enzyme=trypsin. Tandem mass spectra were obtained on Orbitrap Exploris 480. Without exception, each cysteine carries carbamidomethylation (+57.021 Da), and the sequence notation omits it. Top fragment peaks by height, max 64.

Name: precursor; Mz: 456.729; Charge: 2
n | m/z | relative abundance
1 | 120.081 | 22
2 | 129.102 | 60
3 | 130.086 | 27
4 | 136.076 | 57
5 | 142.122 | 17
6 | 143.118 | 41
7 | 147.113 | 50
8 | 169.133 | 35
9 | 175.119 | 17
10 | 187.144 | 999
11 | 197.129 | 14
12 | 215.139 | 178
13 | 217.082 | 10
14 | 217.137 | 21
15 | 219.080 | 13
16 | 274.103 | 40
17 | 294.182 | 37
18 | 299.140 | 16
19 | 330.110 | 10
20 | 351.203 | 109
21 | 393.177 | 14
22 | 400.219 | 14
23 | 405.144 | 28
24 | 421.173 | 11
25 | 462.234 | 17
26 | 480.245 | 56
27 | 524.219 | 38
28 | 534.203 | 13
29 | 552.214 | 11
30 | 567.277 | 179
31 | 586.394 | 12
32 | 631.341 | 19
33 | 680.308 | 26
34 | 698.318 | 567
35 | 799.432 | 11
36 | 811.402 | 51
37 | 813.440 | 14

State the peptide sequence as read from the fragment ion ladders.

Precursor at m/z 456.729 and 2+, hence neutral mass 911.443 Da.

From the C-terminus, the y series, with water plus one proton (19.018) as its origin:
y1 147.113: +128.095 = K
y2 294.182: +147.069 = F
y3 351.203: +57.021 = G
y4 480.245: +129.042 = E
y5 567.277: +87.032 = S
y6 698.318: +131.041 = M
y7 811.402: +113.084 = L/I
Going from the last y ion to the whole peptide (MH+): 101.05 = T

Peptide match TLMSEGFK; calc. mass 911.442 Da. Telling L from I takes more than these masses.

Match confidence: 0.99
Peak assignments: y1 (147.113), y2 (294.182), y3 (351.203), y4 (480.245), y5 (567.277), y6 (698.318), y7 (811.402), b2 (215.139), y1-18 (129.102), y1-17 (130.086), y4-18 (462.234), y6-18 (680.308), b2-18 (197.129), a2 (187.144), internal-SE (217.082), internal-MS (219.080), internal-SEG (274.103), internal-MSEG (405.144), internal-SEGF (421.173), Imm-F (120.081)